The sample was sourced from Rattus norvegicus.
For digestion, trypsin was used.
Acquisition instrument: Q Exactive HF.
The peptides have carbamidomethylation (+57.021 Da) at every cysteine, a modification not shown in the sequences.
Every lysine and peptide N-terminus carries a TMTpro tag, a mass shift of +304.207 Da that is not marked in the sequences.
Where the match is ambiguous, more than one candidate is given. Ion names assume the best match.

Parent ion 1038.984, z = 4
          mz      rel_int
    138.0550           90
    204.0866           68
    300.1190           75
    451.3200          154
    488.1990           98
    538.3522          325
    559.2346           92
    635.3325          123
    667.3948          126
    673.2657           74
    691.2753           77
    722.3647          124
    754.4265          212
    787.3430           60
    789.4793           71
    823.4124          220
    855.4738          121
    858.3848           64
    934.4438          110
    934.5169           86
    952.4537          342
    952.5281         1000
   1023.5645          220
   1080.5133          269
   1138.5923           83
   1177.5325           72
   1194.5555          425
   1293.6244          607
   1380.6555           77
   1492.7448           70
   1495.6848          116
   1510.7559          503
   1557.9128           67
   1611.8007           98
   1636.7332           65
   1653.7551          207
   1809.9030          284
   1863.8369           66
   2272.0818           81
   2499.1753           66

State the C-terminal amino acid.
It is lysine (K).

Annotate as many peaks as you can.
300.12 is int(PDS) | 451.32 is y1 | 488.20 is int(PSSTD) | 538.35 is y2 | 559.23 is int(PSSTDA) | 635.33 is b3 | 667.39 is y3 | 691.28 is int(PMPDSY) | 722.36 is b4 | 754.43 is y4 | 823.41 is b5 | 855.47 is y5 | 934.44 is b6-H2O | 934.52 is y6-H2O | 952.45 is b6 | 952.53 is y6 | 1023.56 is y7 | 1080.51 is b7 | 1138.59 is y8 | 1177.53 is b8-NH3 | 1194.56 is b8 | 1293.62 is b9 | 1380.66 is b10 | 1492.74 is y12-H2O | 1495.68 is b11 | 1510.76 is y12 | 1611.80 is y13 | 1636.73 is b13-NH3 | 1653.76 is b13 | 1809.90 is y15 | 1863.84 is b15-H2O | 2272.08 is y19

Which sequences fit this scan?
TNDSTEQNVSDGTPMPDSYPTTPSSTDAPTSESK (99%)

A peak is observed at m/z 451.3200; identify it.
The peak at m/z 451.3200 is y1: the last residue (K), charge 1+.

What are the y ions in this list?
y1, y2, y3, y4, y5, y6, y7, y8, y12, y13, y15 and y19.

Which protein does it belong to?
E3 ubiquitin-protein ligase HUWE1 (Huwe1, P51593), residues 2803 to 2836; the same sequence is also encoded elsewhere (other genes: 1).